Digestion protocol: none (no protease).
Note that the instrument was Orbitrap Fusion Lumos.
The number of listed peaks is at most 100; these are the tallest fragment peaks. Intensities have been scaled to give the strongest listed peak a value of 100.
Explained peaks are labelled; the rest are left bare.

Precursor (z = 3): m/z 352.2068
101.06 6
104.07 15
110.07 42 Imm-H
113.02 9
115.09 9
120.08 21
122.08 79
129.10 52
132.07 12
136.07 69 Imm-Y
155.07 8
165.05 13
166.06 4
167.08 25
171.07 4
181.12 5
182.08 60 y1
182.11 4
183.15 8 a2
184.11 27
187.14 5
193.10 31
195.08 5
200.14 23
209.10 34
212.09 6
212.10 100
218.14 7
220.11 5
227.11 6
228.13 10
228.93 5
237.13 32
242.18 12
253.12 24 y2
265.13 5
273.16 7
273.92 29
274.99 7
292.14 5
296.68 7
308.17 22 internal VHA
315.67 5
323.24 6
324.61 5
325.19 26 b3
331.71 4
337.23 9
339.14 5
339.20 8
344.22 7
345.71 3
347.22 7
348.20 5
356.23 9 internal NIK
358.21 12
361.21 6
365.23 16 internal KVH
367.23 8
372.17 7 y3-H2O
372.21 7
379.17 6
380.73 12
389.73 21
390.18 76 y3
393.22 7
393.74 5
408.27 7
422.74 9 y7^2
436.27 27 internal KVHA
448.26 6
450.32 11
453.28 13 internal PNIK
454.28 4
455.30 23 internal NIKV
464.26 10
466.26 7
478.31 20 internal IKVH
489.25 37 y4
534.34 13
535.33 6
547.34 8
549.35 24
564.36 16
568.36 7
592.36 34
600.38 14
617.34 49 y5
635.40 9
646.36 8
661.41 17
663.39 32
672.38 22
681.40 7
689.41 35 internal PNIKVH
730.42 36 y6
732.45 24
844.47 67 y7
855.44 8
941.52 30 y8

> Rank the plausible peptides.
- LPNIKVHAY: 0.99

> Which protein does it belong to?
F-box/LRR-repeat protein 20 (FBXL20, Q96IG2, Homo sapiens), residues 404 to 412.

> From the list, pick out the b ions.
b3.

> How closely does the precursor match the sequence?
m/z (calc) = 352.2063; error = +1.4 ppm.